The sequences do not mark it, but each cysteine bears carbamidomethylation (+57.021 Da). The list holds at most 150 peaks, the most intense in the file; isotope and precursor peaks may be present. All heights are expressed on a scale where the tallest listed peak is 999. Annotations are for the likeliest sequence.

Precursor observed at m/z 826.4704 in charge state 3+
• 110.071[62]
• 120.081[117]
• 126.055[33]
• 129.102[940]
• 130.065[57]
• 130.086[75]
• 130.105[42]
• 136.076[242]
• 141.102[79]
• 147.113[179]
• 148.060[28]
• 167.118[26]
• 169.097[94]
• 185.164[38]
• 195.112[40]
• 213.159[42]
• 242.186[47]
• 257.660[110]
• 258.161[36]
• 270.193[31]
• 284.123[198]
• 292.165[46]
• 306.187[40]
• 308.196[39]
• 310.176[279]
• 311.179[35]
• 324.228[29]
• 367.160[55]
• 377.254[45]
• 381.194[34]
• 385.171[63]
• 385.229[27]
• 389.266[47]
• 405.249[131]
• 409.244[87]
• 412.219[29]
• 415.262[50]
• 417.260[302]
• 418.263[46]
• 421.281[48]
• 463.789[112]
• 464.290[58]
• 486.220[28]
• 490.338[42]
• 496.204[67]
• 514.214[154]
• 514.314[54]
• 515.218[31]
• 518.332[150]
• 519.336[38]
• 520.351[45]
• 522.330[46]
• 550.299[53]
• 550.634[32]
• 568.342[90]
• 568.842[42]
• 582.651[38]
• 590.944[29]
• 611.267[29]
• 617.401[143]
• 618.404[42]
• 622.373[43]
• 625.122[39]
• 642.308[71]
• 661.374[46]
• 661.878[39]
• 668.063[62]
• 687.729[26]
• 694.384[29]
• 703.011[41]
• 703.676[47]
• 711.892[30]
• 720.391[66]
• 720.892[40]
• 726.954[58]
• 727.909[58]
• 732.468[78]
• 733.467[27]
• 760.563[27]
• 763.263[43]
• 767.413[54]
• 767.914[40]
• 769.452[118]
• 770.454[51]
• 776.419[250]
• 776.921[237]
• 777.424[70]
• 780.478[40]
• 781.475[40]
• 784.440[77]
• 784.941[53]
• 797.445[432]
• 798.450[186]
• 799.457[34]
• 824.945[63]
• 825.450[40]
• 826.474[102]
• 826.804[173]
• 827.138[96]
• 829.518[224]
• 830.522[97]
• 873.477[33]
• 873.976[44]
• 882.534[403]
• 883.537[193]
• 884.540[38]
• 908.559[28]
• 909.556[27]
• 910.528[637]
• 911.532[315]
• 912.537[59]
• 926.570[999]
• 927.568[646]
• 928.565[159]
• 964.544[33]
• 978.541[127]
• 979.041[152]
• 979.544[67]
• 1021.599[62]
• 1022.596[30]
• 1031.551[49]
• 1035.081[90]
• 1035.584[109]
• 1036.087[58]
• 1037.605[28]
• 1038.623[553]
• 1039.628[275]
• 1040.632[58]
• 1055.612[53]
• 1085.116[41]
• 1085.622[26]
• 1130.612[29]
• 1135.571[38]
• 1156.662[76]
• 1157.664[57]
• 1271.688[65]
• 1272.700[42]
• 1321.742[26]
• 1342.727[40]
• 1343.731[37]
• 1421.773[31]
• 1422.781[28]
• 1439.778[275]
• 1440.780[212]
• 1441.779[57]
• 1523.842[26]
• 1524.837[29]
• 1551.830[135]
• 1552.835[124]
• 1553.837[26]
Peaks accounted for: [(147.113, "y1+"), (310.176, "y2+"), (409.244, "y3+"), (522.330, "y4+"), (732.468, "y6+"), (829.518, "y7+"), (415.262, "y7++"), (926.570, "y8+"), (463.789, "y8++"), (1055.612, "y9+"), (1156.662, "y10+"), (1271.688, "y11+"), (1342.727, "y12+"), (1439.778, "y13+"), (720.391, "y13++"), (784.440, "y14++"), (270.193, "b2+"), (417.260, "b3+"), (514.314, "b4+"), (257.660, "b4++"), (306.187, "b5++"), (797.445, "b6+"), (910.528, "b7+"), (1038.623, "b8+"), (568.342, "b9++"), (1321.742, "b11+"), (661.374, "b11++"), (711.892, "b12++"), (1551.830, "b13+"), (776.419, "b13++"), (873.477, "b15++"), (978.541, "b17++"), (1035.081, "b18++"), (129.102, "y1-H2O+"), (130.086, "y1-NH3+"), (292.165, "y2-H2O+"), (1037.605, "y9-H2O+"), (1421.773, "y13-H2O+"), (1021.599, "b8-NH3+"), (767.413, "b13-H2O++"), (389.266, "a3+"), (769.452, "a6+"), (882.534, "a7+"), (1523.842, "a13+"), (826.474, "p+++"), (141.102, "internal PA-CO"), (167.118, "internal PP-CO"), (169.097, "internal PA"), (185.164, "internal LV-CO"), (195.112, "internal PP"), (213.159, "internal LV"), (242.186, "internal IK"), (284.123, "internal PAD"), (308.196, "internal PPL"), (324.228, "internal PLL"), (381.194, "internal PPW"), (385.171, "internal PADT"), (405.249, "internal PPPL"), (412.219, "internal KPAD"), (421.281, "internal PPLL"), (514.214, "internal PADTE"), (518.332, "internal PPPLL"), (520.351, "internal PPLLV"), (611.267, "internal PADTEP"), (617.401, "internal PPPLLV"), (622.373, "internal PPWIK"), (120.081, "immonium F"), (136.076, "immonium Y"), (130.105, "y1-H2O+ isotope"), (258.161, "b4++ isotope"), (311.179, "y2+ isotope"), (418.263, "b3+ isotope"), (464.290, "y8++ isotope"), (515.218, "internal PADTE isotope"), (519.336, "internal PPPLL isotope"), (568.842, "b9++ isotope"), (618.404, "internal PPPLLV isotope"), (661.878, "b11++ isotope"), (720.892, "y13++ isotope"), (733.467, "y6+ isotope"), (767.914, "b13-H2O++ isotope"), (770.454, "a6+ isotope"), (776.921, "b13++ isotope"), (777.424, "b13++ 2nd isotope"), (784.941, "y14++ isotope"), (798.450, "b6+ isotope"), (799.457, "b6+ 2nd isotope"), (826.804, "p+++ isotope"), (827.138, "p+++ 2nd isotope"), (830.522, "y7+ isotope"), (873.976, "b15++ isotope"), (883.537, "a7+ isotope"), (884.540, "a7+ 2nd isotope"), (911.532, "b7+ isotope"), (912.537, "b7+ 2nd isotope"), (927.568, "y8+ isotope"), (928.565, "y8+ 2nd isotope"), (979.041, "b17++ isotope"), (979.544, "b17++ 2nd isotope"), (1022.596, "b8-NH3+ isotope"), (1035.584, "b18++ isotope"), (1036.087, "b18++ 2nd isotope"), (1039.628, "b8+ isotope"), (1040.632, "b8+ 2nd isotope"), (1157.664, "y10+ isotope"), (1272.700, "y11+ isotope"), (1343.731, "y12+ isotope"), (1422.781, "y13-H2O+ isotope"), (1440.780, "y13+ isotope"), (1441.779, "y13+ 2nd isotope"), (1524.837, "a13+ isotope"), (1552.835, "b13+ isotope"), (1553.837, "b13+ 2nd isotope")]
Top hit: RLFPPWIKPADTEPPPLLVYK (confidence 0.99)
PTMs: none; Elemental formula: C122H185N27O28; Mass error: +0.5 ppm; Cleavages seen: 18 of 20; Taxon: Homo sapiens; Residues the ladder does not order: R1-L2, P16-L17

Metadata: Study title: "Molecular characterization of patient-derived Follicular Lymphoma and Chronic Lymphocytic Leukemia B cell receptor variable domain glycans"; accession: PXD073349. The sample material stems from Homo sapiens. Experimental condition: material: B cell receptor immunoglobulin (gel band); isotype: IgM. Protein digestion was performed with trypsin. Mass spectrometer: Orbitrap Exploris 480.